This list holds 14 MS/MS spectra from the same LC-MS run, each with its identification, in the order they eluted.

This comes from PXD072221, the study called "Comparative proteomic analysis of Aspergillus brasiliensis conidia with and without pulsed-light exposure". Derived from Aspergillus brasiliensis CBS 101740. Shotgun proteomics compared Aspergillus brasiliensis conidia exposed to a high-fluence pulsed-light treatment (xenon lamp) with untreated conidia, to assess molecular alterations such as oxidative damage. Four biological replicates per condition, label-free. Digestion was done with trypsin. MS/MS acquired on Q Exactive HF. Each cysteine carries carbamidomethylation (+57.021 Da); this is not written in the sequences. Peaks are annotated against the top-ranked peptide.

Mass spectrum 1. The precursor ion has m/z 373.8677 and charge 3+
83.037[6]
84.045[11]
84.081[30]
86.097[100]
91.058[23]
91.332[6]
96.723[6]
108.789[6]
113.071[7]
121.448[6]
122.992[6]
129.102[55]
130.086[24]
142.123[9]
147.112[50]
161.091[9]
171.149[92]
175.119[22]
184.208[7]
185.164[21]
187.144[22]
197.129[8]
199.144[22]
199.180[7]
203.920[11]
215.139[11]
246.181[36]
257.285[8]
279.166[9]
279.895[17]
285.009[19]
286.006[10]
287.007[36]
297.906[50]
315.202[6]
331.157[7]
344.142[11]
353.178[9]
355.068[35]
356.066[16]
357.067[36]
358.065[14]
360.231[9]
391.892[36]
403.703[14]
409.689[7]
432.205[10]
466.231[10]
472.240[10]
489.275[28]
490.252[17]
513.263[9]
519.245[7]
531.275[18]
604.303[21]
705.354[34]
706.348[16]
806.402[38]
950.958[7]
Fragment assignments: 147.112 is y1 +K | 246.181 is y2 +V | 490.252 is y4 +ED | 432.205 is b4 | 531.275 is b5 +V | 129.102 is y1-H2O | 130.086 is y1-NH3 | 472.240 is y4-H2O | 513.263 is b5-H2O | 161.091 is a2 | 84.045 is imm(E-H2O) | 84.081 is imm(K-NH3)
Top candidate: TSKDVVEDVK
ID confidence: firm
Could also be: n/a
Formula: C47H82N12O19; Bond coverage: 5 of 9
Probable co-eluting peptide: VVITTDEGKR/3 at m/z 373.21, with 175.119 is y1 | 199.144 is b2 | 360.231 is y3 | 489.275 is y4 | 604.303 is y5 | 705.354 is y6 | 806.402 is y7

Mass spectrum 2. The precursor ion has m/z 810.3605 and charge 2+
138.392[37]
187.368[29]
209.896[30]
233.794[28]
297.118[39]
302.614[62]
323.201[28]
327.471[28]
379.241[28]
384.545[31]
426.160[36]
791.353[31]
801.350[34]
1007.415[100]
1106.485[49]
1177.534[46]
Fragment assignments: 791.353 is y7 | 1007.415 is y9 +TD | 1106.485 is y10 +V | 1177.534 is y11 +A | 297.118 is b3-NH3 | 426.160 is b4-NH3 | 801.350 is prec-H2O++
Top candidate: QANEAVTDDVGESER
ID confidence: good
Could also be: n/a
Formula: C63H102N20O30; Bond coverage: 4 of 14

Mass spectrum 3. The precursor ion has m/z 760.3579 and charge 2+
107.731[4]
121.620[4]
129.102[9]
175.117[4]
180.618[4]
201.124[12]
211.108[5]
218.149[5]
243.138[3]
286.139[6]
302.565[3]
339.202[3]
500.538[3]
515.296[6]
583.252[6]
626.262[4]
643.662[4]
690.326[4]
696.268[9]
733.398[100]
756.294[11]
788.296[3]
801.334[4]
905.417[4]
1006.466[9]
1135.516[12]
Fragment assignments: 218.149 is y2 +AK | 690.326 is y6 | 905.417 is y8 +SQ | 1006.466 is y9 +T | 1135.516 is y10 +E | 286.139 is b3 +EVG | 129.102 is y1-H2O | 211.108 is b2-H2O | 201.124 is a2
Top candidate: EVGVETSQEDVEAK
ID confidence: good
Could also be: n/a
Formula: C62H102N16O28; Bond coverage: 6 of 13

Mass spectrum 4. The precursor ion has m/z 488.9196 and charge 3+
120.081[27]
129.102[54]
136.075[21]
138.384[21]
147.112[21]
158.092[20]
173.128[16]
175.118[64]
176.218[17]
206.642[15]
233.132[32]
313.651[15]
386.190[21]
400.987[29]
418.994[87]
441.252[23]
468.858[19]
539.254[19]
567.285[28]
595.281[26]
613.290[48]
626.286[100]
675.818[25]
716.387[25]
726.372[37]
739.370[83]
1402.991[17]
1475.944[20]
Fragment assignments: 175.118 is y1 +R | 539.254 is y4 +SYN | 626.286 is y5 +S | 313.651 is y5++ | 739.370 is y6 +I | 613.290 is b6 | 726.372 is b7 +I | 158.092 is y1-NH3 | 567.285 is y10-NH3++ | 595.281 is b6-H2O | 136.075 is imm(Y)
Top candidate: KGEPNSIISSYNR
ID confidence: good
Could also be: n/a
Formula: C62H101N19O22; Bond coverage: 5 of 12

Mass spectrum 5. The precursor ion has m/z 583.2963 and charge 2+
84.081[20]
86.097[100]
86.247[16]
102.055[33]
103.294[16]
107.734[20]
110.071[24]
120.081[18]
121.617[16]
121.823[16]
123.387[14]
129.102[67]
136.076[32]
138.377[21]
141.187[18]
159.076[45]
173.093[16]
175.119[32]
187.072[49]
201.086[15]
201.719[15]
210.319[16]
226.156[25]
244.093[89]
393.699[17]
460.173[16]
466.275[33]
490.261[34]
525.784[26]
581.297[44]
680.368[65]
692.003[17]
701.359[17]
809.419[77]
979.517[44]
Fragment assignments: 175.119 is y1 +R | 466.275 is y3 +KY | 581.297 is y4 +D | 680.368 is y5 +V | 809.419 is y6 +E | 979.517 is y8 +GL | 490.261 is y8++ | 525.784 is y9++ +A | 187.072 is b2 +DA | 244.093 is b3 +G | 159.076 is a2 | 84.081 is imm(K-NH3) | 86.097 is imm(L/I) | 102.055 is imm(E) | 136.076 is imm(Y)
Top candidate: DAGLEVDKYR
ID confidence: firm
Could also be: n/a
Formula: C50H80N14O18; Bond coverage: 8 of 9

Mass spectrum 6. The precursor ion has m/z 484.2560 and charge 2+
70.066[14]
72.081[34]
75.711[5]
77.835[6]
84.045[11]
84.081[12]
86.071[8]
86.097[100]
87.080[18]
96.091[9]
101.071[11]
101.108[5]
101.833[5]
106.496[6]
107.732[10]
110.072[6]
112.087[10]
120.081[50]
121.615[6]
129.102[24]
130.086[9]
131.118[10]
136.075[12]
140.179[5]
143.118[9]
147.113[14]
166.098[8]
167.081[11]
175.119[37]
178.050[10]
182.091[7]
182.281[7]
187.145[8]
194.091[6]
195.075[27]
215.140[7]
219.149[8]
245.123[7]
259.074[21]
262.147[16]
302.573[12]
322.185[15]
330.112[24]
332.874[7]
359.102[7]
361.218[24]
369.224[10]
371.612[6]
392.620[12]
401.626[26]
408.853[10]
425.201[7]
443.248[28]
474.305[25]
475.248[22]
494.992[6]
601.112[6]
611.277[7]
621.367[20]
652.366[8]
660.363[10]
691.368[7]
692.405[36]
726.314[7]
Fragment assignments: 175.119 is y1 +R | 262.147 is y2 +S | 361.218 is y3 +V | 474.305 is y4 +L | 621.367 is y5 +F | 692.405 is y6 +A | 245.123 is y2-NH3 | 259.074 is b2-NH3 | 330.112 is b3-NH3 | 101.071 is a1 | 475.248 is prec-H2O++ | 72.081 is imm(V) | 84.045 is imm(Q-NH3) | 86.097 is imm(L/I) | 112.087 is imm(R-NH3) | 120.081 is imm(F)
Top candidate: QM(ox)AFLVSR
ID confidence: firm
Could also be: n/a
Formula: C42H70N12O12S; Bond coverage: 6 of 7

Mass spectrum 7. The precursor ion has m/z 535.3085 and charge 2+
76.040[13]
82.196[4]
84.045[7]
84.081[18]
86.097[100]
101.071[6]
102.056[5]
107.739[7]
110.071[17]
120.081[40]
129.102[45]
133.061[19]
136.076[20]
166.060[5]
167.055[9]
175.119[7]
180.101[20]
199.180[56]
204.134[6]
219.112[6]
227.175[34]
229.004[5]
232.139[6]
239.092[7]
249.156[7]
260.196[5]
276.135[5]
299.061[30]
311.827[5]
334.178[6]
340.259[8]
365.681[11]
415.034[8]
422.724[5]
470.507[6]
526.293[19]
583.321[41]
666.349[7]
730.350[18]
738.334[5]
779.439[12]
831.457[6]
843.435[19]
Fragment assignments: 204.134 is y2 +GK | 526.293 is y6 | 583.321 is y7 +G | 730.350 is y8 +M(ox) | 365.681 is y8++ | 843.435 is y9 +L | 227.175 is b2 +II | 340.259 is b3 +L | 129.102 is y1-H2O | 779.439 is y9-CH4SO | 199.180 is a2 | 84.081 is imm(K-NH3) | 86.097 is imm(L/I)
Top candidate: IILM(ox)GPPGAGK
ID confidence: firm
Could also be: n/a
Formula: C48H84N12O13S; Bond coverage: 5 of 10

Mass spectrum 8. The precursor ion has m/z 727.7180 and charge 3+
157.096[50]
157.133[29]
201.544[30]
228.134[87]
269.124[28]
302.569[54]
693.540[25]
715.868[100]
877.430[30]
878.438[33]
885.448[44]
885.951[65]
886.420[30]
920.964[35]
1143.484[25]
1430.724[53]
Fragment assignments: 878.438 is y7 | 1430.724 is y12 | 715.868 is y12++ | 885.448 is y16++ | 920.964 is y17++ +A | 157.096 is b2 +GV | 228.134 is b3 +A | 269.124 is int(PNG) | 885.951 is y16++ M+1
Top candidate: GVAIAPNGAPQAQKFEINEAR
ID confidence: good
Could also be: n/a
Formula: C95H153N29O30; Bond coverage: 6 of 20

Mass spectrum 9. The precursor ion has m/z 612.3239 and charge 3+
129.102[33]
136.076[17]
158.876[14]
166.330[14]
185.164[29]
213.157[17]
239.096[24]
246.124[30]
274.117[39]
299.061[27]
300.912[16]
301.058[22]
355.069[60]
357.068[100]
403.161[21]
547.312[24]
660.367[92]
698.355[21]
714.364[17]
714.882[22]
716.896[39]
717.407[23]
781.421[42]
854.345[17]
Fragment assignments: 547.312 is y9++ | 660.367 is y11++ +PE | 716.896 is y12++ +L | 781.421 is y13++ +E | 274.117 is b2 +SW | 403.161 is b3 +E | 246.124 is a2
Top candidate: SWELPEHRPNLTLSR
ID confidence: good
Could also be: n/a
Formula: C81H127N25O24; Bond coverage: 4 of 14

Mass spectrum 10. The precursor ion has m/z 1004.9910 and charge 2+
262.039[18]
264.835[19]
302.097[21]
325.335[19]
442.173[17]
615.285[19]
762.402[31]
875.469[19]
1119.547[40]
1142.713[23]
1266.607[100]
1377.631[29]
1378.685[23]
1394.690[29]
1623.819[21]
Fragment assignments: 762.402 is y7 | 875.469 is y8 +I | 1119.547 is y10 +ED | 1266.607 is y11 +F | 1394.690 is y12 +Q | 1377.631 is y12-NH3 | 302.097 is int(GED)
Top candidate: SLGEDLQFEDISEAEAKK
ID confidence: good
Could also be: n/a
Formula: C86H137N21O34; Bond coverage: 5 of 17

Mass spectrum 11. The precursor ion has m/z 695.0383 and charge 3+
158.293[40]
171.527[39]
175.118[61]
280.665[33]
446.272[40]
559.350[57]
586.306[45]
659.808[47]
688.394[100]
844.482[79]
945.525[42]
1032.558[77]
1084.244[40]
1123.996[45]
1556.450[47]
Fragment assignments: 175.118 is y1 +R | 446.272 is y4 +GTI | 559.350 is y5 +I | 688.394 is y6 +E | 844.482 is y8 +GV | 945.525 is y9 +T | 1032.558 is y10 +S
Top candidate: GPLGHLQNYASTGVEIGTIR
ID confidence: good
Could also be: n/a
Formula: C91H147N27O29; Bond coverage: 7 of 19

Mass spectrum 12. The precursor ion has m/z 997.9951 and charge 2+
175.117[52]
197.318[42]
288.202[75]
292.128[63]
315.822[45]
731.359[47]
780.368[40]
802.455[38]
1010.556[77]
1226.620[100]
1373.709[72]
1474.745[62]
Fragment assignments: 175.117 is y1 +R | 288.202 is y2 +L | 1010.556 is y9 | 1226.620 is y11 +DT | 1373.709 is y12 +F | 1474.745 is y13 +T | 292.128 is int(YQ)
Top candidate: SAYQATFDTPVLSNPDLR
ID confidence: good
Could also be: n/a
Formula: C88H135N23O30; Bond coverage: 6 of 17

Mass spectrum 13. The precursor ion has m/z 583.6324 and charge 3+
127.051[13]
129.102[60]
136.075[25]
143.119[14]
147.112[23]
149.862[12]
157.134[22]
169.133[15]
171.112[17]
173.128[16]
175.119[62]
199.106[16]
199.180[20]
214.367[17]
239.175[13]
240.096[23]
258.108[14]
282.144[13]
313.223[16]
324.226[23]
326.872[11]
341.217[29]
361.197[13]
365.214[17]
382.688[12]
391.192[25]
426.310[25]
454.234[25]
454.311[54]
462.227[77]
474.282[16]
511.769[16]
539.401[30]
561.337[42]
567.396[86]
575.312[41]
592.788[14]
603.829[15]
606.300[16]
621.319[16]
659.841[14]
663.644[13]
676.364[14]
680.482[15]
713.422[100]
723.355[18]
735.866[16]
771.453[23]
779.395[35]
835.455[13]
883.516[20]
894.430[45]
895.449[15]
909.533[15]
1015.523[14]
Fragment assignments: 175.119 is y1 +R | 391.192 is y3 +TD | 462.227 is y4 +A | 575.312 is y5 +L | 779.395 is y7 +GF | 894.430 is y8 +D | 511.769 is y9++ +K | 603.829 is y11++ +AL | 313.223 is int(ALK)
Top candidate: GDIEQALKDGFLATDR
ID confidence: firm
Could also be: n/a
Formula: C75H121N21O27; Bond coverage: 8 of 15
Probable co-eluting peptide: RIAIIIGDGYDPVAFK/3 at m/z 583.33, with 147.112 is y1 | 365.214 is y3 | 454.311 is b4 | 561.337 is y5 | 567.396 is b5 | 676.364 is y6 | 680.482 is b6

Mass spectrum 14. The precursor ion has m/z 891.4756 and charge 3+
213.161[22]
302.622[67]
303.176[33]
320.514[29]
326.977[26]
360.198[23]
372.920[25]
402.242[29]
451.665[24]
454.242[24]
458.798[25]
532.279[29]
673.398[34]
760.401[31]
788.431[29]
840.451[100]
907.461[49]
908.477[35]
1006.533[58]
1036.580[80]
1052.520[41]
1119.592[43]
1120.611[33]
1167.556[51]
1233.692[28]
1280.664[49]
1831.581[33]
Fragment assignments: 303.176 is y2 +QR | 402.242 is y3 +V | 673.398 is y6 +SAL | 788.431 is y7 +D | 1052.520 is y9 +YT | 1167.556 is y10 +D | 1280.664 is y11 +L | 840.451 is b7 | 1036.580 is b9 +PV | 908.477 is y16-NH3++ | 454.242 is int(PVWA)
Top candidate: RQLDDLVPVWAVLDYTDSALVQR
ID confidence: good
Could also be: n/a
Formula: C120H190N32O37; Bond coverage: 9 of 22